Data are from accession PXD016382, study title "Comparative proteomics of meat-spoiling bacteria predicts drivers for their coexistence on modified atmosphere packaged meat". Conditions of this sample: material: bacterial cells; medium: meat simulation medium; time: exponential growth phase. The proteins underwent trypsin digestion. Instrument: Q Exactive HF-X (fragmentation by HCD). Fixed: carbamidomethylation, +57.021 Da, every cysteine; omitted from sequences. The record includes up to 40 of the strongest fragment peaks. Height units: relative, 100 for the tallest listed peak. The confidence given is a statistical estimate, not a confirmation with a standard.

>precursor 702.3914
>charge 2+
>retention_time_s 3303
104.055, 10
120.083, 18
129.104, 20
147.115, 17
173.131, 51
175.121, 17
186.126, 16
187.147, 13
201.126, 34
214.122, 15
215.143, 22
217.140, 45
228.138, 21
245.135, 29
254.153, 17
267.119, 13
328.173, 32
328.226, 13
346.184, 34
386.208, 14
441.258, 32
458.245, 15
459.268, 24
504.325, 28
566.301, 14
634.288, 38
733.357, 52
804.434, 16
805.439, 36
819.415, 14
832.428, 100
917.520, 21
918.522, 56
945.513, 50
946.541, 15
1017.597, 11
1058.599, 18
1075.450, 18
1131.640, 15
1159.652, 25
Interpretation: MLTLIVVSENER
Match confidence: very high, 99%
Modified residues: none
Share of listed intensity explained: 53%
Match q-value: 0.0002
Protein match: N-acetyltransferase (CNY62_00145, A0A1D2K413)
Peak labels: 175.121 [y1], 634.288 [y5], 733.357 [y6], 832.428 [y7], 945.513 [y8], 1058.599 [y9], 1159.652 [y10], 245.135 [b2], 346.184 [b3], 459.268 [b4], 328.173 [b3-H2O], 441.258 [b4-H2O], 217.140 [a2], 187.147 [LT-CO internal], 215.143 [LT internal], 328.226 [LTL internal], 104.055 [immonium M]